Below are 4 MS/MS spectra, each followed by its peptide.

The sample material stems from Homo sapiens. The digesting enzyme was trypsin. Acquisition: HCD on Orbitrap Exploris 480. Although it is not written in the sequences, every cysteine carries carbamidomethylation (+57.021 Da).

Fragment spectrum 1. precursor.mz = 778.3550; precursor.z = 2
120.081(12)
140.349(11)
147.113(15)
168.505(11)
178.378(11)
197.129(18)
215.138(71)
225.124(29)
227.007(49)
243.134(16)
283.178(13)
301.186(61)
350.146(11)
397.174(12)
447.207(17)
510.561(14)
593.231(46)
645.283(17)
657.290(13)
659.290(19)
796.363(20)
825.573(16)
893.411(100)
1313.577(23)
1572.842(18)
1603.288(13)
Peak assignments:
893.411 y8
215.138 a2
301.186 y3
593.231 internal PHDNE
225.124 b2-H2O
1313.577 y12
796.363 y7
659.290 y6
447.207 y8++
645.283 b6-H2O
243.134 b2
147.113 y1
657.290 y12++
283.178 y3-H2O
397.174 b4-H2O
120.081 imm(F)
350.146 internal PHD
Putative IDs:
* ELGDFTPHDNEPGK 90%
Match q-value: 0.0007
Species: Homo sapiens
Observed mass: 1554.695 Da

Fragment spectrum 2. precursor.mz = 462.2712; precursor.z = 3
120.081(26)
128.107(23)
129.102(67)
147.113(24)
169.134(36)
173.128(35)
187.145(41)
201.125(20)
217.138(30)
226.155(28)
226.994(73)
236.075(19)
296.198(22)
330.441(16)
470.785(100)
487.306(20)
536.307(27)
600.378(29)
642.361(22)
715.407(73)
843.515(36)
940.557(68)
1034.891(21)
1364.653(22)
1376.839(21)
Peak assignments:
470.785 y8++
715.407 y6
940.557 y8
843.515 y7
173.128 a2
600.378 y5
226.155 internal PK
536.307 y9++
296.198 b3-H2O
487.306 y4
201.125 b2
Putative IDs:
* VTIMPKDIQLAR 99%
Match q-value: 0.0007
Observed mass: 1383.792 Da

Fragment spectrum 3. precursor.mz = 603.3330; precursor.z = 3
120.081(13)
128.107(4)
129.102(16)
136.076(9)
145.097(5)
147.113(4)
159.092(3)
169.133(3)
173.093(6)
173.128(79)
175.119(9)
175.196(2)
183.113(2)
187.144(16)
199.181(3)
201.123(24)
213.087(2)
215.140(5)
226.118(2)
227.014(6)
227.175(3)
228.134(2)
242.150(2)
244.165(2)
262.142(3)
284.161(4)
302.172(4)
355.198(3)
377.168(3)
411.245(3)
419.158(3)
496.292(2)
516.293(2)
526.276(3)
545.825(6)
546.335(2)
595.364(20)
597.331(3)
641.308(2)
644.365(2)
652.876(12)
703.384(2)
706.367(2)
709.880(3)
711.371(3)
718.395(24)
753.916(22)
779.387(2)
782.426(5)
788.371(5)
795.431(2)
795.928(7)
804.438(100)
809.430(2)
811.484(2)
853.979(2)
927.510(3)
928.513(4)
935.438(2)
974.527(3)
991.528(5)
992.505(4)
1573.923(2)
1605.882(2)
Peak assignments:
804.438 y14++
173.128 a2
718.395 y12++
201.123 b2
753.916 y13++
595.364 y10++
652.876 y11++
136.076 imm(Y)
175.119 y1
795.928 y14-NH3++
545.825 y9++
173.093 internal TA
145.097 internal TA-CO
284.161 b3-H2O
302.172 b3
709.880 y12-NH3++
419.158 internal TAMD
355.198 b4-H2O
597.331 p-H2O+++
644.365 y11-NH3++
853.979 y15++
795.431 y14-H2O++
811.484 y7-NH3
516.293 y4
183.113 b2-H2O
496.292 y8++
Putative IDs:
* TVTAMDVVYALKRQGR 99%
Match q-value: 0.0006
Species: Homo sapiens
Observed mass: 1806.977 Da

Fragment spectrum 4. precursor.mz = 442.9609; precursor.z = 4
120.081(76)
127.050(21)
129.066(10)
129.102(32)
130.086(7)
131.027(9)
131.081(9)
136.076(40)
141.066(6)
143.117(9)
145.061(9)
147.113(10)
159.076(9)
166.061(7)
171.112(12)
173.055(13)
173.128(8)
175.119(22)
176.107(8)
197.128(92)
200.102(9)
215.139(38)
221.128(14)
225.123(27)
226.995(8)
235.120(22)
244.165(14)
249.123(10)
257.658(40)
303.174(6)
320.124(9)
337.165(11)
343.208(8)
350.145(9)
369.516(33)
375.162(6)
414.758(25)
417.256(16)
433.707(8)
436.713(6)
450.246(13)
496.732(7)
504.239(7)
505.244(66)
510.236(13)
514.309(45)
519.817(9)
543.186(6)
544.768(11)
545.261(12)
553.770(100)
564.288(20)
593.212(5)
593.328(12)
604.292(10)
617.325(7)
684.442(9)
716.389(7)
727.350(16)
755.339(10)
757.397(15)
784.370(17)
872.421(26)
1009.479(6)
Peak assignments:
553.770 y10++
120.081 imm(F)
505.244 y9++
514.309 y5
257.658 y5++
215.139 a2
369.516 y10+++
225.123 b2-H2O
872.421 y8
235.120 internal PH
175.119 y1
417.256 y4
757.397 y7
221.128 internal FT-CO
173.055 internal GD
545.261 y10-NH3++
171.112 internal LG
337.165 y9+++
544.768 y10-H2O++
604.292 y11++
755.339 y14-NH3++
249.123 internal FT
320.124 internal GDF
145.061 internal GD-CO
143.117 internal LG-CO
350.145 internal PHD
343.208 y3-NH3
496.732 y9-NH3++
436.713 y8++
1009.479 y9
Putative IDs:
* ELGDFTPHDNEPGKGR 99%
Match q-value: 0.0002
Species: Homo sapiens
Observed mass: 1767.814 Da